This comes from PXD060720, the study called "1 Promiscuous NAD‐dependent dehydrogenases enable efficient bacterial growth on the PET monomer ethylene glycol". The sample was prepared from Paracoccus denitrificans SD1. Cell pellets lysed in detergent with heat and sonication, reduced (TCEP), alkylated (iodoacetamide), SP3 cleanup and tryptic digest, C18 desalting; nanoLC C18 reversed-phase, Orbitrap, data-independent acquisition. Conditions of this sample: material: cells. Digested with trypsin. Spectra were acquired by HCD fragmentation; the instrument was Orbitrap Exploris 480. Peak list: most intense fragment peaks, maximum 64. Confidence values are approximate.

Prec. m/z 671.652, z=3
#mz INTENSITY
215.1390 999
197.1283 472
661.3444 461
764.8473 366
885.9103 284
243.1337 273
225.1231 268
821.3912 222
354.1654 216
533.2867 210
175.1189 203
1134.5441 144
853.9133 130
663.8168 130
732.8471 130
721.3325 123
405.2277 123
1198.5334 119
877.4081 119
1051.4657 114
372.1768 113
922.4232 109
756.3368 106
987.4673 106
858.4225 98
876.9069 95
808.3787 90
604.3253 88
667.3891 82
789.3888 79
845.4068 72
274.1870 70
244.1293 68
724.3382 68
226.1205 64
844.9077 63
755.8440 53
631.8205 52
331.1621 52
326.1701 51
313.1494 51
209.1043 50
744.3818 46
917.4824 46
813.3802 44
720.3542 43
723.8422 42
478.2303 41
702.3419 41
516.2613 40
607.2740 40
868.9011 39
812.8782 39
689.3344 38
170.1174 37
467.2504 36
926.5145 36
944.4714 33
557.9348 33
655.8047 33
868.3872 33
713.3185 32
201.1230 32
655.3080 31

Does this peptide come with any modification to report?
Yep: oxidation on M11.

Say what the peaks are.
175.1189 y(1) +R
274.1870 y(2) +V
405.2277 y(3) +M
533.2867 y(4) +Q
604.3253 y(5) +A
661.3444 y(6) +G
808.3787 y(7) +M(+15.99)
922.4232 y(8) +N
1051.4657 y(9) +E
1198.5334 y(10) +F
663.8168 y(11)^2+ +K
721.3325 y(12)^2+ +D
764.8473 y(13)^2+ +S
821.3912 y(14)^2+ +L
885.9103 y(15)^2+ +E
243.1337 b(2) +EI
372.1768 b(3) +E
516.2613 y(4)-NH3
744.3818 y(7)-CH4SO
858.4225 y(8)-CH4SO
987.4673 y(9)-CH4SO
631.8205 y(11)-CH4SO^2+
655.3080 y(11)-NH3^2+
689.3344 y(12)-CH4SO^2+
732.8471 y(13)-CH4SO^2+
755.8440 y(13)-H2O^2+
756.3368 y(13)-NH3^2+
789.3888 y(14)-CH4SO^2+
812.8782 y(14)-NH3^2+
853.9133 y(15)-CH4SO^2+
876.9069 y(15)-H2O^2+
225.1231 b(2)-H2O
354.1654 b(3)-H2O
467.2504 b(4)-H2O
944.4714 b(8)-H2O
215.1390 a(2)
201.1230 internal-LS
244.1293 internal-DK
313.1494 internal-SDK-H2O
331.1621 internal-SDK
478.2303 internal-SDKF
655.8047 y(11)-NH3^2+ isotope
813.3802 y(14)-NH3^2+ isotope
877.4081 y(15)-H2O^2+ isotope

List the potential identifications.
EIELSDKFENM(+15.99)GAQMVR
Confidence: very high, 99%

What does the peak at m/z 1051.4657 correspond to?
mz=1051.4657; ion=y(9); description=the last 9 residues (ENMGAQMVR), charge 1+

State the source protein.
Chaperonin GroEL (groEL1, A1B877), residues 59 to 75.

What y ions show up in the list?
y1, y2, y3, y4, y5, y6, y7, y8, y9, y10, y11, y12, y13, y14 and y15.